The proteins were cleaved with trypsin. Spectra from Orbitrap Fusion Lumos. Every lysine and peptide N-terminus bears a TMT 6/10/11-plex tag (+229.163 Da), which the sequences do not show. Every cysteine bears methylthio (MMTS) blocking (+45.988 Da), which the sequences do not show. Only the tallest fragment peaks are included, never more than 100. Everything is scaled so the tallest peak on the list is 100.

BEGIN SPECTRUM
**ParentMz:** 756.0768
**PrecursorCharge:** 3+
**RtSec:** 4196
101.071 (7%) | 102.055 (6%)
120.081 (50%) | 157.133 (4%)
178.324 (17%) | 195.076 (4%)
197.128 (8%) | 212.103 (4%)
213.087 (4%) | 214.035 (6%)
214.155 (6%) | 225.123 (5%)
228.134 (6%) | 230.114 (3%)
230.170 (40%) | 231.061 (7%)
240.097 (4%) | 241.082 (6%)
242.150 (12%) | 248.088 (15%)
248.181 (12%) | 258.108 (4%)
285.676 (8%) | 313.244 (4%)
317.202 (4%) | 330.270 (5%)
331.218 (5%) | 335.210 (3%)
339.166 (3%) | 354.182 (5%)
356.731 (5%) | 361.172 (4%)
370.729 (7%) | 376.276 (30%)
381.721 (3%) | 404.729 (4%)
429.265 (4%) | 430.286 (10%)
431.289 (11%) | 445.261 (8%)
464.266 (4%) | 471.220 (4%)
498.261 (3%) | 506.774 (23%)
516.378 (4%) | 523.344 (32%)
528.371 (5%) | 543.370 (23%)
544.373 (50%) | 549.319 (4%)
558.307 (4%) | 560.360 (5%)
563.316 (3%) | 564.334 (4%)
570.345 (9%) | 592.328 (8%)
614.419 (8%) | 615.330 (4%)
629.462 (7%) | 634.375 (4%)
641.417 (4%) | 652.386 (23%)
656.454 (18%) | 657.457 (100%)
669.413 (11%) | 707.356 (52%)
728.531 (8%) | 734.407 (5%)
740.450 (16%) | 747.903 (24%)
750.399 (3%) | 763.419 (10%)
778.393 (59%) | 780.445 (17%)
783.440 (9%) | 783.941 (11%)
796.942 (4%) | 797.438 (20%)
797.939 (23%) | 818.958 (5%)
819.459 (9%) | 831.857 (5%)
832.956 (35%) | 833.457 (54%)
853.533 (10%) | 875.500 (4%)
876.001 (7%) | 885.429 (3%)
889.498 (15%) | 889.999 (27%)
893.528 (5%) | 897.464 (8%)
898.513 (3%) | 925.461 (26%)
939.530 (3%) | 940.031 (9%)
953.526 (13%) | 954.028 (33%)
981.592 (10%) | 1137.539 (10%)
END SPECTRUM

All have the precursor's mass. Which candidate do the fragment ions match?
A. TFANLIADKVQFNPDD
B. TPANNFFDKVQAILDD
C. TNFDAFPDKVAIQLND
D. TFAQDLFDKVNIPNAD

The peptide is TNFDAFPDKVAIQLND (C).

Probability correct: 0.99
Fragment matches: imm Q at 101.071, imm F at 120.081, whole tag at 230.170, y2-NH3 at 231.061, y2 at 248.088, b1 at 331.218, y3 at 361.172, b2 at 445.261, y4-H2O at 471.220, internal-KVA at 528.371, a3 at 564.334, internal-PDK at 570.345, b3 at 592.328, internal-PDKV at 669.413, b4 at 707.356, internal-PDKVA at 740.450, b9++ at 747.903, prec-NH3+++ at 750.399, b5 at 778.393, b10++ at 797.438, b10++ M+1 at 797.939, b11++ at 832.956, b11++ M+1 at 833.457, internal-PDKVAI at 853.533, b12++ at 889.498, b12++ M+1 at 889.999, a6 at 897.464, b6 at 925.461, b13++ at 953.526, b8 at 1137.539